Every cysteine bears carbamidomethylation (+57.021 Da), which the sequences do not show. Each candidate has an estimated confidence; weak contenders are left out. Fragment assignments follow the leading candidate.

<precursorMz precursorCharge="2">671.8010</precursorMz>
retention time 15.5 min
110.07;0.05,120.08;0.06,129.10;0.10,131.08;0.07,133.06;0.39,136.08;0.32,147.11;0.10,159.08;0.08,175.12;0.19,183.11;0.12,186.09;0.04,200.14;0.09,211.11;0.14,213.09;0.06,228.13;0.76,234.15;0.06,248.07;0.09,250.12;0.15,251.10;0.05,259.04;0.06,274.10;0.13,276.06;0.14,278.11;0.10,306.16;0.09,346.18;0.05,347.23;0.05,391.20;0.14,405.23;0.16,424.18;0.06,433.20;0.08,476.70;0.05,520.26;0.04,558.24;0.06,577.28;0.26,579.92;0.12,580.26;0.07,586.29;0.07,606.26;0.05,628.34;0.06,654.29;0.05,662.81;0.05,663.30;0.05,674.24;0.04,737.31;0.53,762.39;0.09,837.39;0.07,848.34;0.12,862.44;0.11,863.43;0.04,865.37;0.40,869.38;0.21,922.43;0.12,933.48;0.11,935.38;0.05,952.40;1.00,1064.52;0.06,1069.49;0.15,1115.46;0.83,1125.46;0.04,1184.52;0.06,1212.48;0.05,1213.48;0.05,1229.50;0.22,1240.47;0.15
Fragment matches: {"136.08": "Imm-Y", "175.12": "y1", "200.14": "a2", "211.11": "b2-NH3", "228.13": "b2", "250.12": "int. NY-CO", "251.10": "int. YS", "278.11": "int. NY", "306.16": "y2", "391.20": "b3", "405.23": "y3", "424.18": "y7-H2O(2+)", "476.70": "y8(2+)", "520.26": "y4", "558.24": "y9(2+)", "577.28": "y5", "737.31": "y6", "848.34": "y7-NH3", "865.37": "y7", "952.40": "y8", "1115.46": "y9", "1212.48": "y10-NH3", "1213.48": "y10-NH3 13C", "1229.50": "y10"}
Best hit: INYSQCGDVMR (prob. 99%)
Modified residues: only the fixed ones
Formula: C54H87N17O19S2
Calculated mass: 1341.5806 Da
Precursor error: +5.1 ppm
Cleavages seen: 10 of 10
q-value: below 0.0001
Observed mass: 1341.587 Da

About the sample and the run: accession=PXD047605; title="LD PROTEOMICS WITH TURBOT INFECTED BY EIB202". This one is from Scophthalmus maximus. Turbot were injected intraperitoneally with PBS, live Edwardsiella piscicida EIB202, or inactivated EIB202 to test how immune stimulation changes the liver lipid droplet proteome. Liver lipid droplets were isolated 48 hours after injection and analysed by label-free quantitative proteomics. Recorded for this sample: material: liver lipid droplets; time: 48 hours post-injection; treatment: PBS injection (control). The proteins had been digested by trypsin. Instrument: Q Exactive HF; fragmentation: HCD.